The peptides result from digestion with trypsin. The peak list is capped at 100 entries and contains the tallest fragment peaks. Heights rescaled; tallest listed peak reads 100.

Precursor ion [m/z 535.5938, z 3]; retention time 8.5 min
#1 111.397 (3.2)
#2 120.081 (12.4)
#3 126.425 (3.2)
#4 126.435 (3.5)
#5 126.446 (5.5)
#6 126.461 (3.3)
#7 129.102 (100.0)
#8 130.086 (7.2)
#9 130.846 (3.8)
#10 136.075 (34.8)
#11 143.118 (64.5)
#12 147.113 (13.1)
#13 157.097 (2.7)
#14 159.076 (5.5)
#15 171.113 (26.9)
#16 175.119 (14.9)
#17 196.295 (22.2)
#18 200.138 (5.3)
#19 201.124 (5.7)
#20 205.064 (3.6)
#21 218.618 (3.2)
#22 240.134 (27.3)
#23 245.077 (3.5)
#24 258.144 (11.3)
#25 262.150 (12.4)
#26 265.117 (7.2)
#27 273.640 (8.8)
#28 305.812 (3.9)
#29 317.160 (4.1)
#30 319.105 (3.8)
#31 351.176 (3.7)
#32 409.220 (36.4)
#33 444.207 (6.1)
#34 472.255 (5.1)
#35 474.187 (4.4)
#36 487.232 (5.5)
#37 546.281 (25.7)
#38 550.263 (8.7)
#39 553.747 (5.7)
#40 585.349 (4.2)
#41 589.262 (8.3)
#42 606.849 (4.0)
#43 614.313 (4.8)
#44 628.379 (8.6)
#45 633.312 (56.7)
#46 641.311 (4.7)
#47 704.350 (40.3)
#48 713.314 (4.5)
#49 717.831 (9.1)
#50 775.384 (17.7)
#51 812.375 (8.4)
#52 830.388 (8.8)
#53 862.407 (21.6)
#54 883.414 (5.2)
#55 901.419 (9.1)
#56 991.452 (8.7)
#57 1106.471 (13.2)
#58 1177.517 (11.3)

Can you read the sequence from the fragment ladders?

The 3+ precursor at m/z 535.5938 corresponds to a neutral mass of 1603.760 Da.

y ladder (C-terminus first), start = water + proton (19.018):
y1 175.119: +156.101 = R
y2 262.150: +87.031 = S
y3 409.220: +147.070 = F
y4 546.281: +137.061 = H
y5 633.312: +87.031 = S
y6 704.350: +71.038 = A
y7 775.384: +71.034 = A
y8 862.407: +87.023 = S
y9 991.452: +129.045 = E
y10 1106.471: +115.019 = D
y11 1177.517: +71.046 = A
The last y ion falls 427.25 short of MH+, which corresponds to a stretch of undetermined residues

The b-ion series, read from the N-terminus, with a start of 1.007 (one proton):
b2 171.113: +170.106 = a mass that would fit A + V, or G + L/I
b 614.313: +443.200 = a stretch of undetermined residues
b 830.388: +216.075 = a mass that would fit D + T, or E + S
b 901.419: +71.031 = A

b 171.113 plus y 1177.517 differs from the neutral mass plus two protons by 257.14 = a mass that would fit E + K, or R + T

Result: {170.106}{257.14}ADESAASHFSR, incomplete where a mass is shown.

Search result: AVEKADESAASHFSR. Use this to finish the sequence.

AV accounts for the 170.106 gap (calc. 170.106).
EK accounts for the 257.14 gap (calc. 257.138).
Its calculated mass is 1603.759 Da, and the precursor gives 1603.760.

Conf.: 99%
Peak annotations: 175.119 is y(1) | 262.150 is y(2) | 409.220 is y(3) | 546.281 is y(4) | 273.640 is y(4)^2+ | 633.312 is y(5) | 317.160 is y(5)^2+ | 704.350 is y(6) | 775.384 is y(7) | 862.407 is y(8) | 991.452 is y(9) | 1106.471 is y(10) | 553.747 is y(10)^2+ | 1177.517 is y(11) | 589.262 is y(11)^2+ | 717.831 is y(13)^2+ | 171.113 is b(2) | 614.313 is b(6) | 830.388 is b(8) | 901.419 is b(9) | 487.232 is y(9)-H2O^2+ | 812.375 is b(8)-H2O | 883.414 is b(9)-H2O | 143.118 is a(2) | 159.076 is internal SA | 200.138 is internal KA | 240.134 is internal EK-H2O | 245.077 is internal DE | 258.144 is internal EK | 444.207 is internal EKAD | 120.081 is immonium F